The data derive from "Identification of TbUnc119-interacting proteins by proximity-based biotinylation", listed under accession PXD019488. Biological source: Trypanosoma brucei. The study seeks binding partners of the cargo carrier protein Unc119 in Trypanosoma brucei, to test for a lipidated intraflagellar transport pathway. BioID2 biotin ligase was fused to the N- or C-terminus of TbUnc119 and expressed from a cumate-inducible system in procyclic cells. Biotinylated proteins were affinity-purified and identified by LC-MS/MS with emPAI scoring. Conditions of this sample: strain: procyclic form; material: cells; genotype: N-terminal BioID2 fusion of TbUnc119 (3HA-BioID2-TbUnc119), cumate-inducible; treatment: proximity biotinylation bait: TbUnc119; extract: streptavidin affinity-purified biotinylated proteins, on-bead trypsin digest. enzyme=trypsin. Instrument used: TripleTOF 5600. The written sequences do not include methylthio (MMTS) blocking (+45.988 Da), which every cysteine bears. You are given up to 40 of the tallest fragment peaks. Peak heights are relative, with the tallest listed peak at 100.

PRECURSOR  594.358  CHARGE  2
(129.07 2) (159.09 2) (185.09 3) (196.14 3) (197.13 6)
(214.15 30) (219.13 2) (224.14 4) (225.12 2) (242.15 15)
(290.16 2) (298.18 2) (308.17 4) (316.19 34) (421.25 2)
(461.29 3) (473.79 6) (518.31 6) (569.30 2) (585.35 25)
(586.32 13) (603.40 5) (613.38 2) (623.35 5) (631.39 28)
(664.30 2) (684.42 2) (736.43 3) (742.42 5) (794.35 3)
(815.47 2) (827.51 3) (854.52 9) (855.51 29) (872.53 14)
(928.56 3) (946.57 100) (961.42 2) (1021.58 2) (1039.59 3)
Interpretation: QIPILHGLPSL - 99%
Molecular formula: C56H94N14O14 | Matched intensity: 87% | Bond coverage: 5 of 10 | Protein: L-threonine 3-dehydrogenase, mitochondrial (Tb06.5F5.290, Q583Q5) | Protein positions: 322-332 | Measured neutral mass: 1186.701 Da
Matched peaks: PS internal = 185.09 | a2 = 214.15 | y2 = 219.13 | b2-H2O = 224.14 | b2-NH3 = 225.12 | b2 = 242.15 | y3-H2O = 298.18 | LHG internal = 308.17 | y3 = 316.19 | ILHG internal = 421.25 | PILH internal = 461.29 | y9++ = 473.79 | PILHG internal = 518.31 | precursor-H2O++ = 585.35 | y6 = 623.35 | PILHGL internal = 631.39 | b6-H2O = 684.42 | y7 = 736.43 | b7-NH3 = 742.42 | b8-H2O = 854.52 | b8-NH3 = 855.51 | b8 = 872.53 | y9-H2O = 928.56 | y9 = 946.57 | b10-NH3 = 1039.59